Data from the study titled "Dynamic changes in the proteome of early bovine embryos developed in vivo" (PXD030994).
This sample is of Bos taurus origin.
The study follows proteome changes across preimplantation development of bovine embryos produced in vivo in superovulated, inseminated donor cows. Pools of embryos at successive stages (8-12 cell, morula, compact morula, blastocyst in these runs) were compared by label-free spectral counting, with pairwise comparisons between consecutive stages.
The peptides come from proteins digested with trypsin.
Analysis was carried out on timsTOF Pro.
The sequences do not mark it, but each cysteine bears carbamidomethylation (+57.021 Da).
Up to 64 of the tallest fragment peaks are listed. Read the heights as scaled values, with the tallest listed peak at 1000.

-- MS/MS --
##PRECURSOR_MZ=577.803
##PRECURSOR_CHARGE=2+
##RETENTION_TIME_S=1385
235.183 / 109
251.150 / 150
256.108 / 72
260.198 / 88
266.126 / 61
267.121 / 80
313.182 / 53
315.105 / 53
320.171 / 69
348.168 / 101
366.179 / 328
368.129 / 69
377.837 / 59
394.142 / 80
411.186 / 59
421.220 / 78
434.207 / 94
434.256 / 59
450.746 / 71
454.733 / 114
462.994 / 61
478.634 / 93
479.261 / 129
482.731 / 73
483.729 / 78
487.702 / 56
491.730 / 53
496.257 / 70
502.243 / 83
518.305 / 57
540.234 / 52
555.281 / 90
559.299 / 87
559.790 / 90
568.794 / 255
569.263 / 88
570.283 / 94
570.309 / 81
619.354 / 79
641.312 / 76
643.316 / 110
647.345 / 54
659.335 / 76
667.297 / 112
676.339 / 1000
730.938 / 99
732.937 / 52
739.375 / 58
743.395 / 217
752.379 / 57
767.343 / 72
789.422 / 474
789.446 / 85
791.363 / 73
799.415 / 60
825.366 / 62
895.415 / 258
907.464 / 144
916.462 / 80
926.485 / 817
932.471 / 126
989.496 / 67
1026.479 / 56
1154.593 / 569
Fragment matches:
- y2, 260.20
- y7, 676.34
- y8, 789.42
- y9, 926.49
- b3, 366.18
- b4, 479.26
- b7, 767.34
- b9, 895.42
- b3-H2O, 348.17
- precursor-H2O 2+, 568.79
- precursor, 1154.59
- internal-HL, 251.15
Peptide matches:
1. EVHLGACGALK (firm)
PTMs: only the fixed ones
Formula: C49H83N15O15S
Matched intensity: 51%
Bond coverage: 5 of 10
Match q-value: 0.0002
Protein: Catenin delta 1 (CTNND1, A0ABI0NUK1)
Position in protein: 423-433
Precursor neutral mass: 1153.591 Da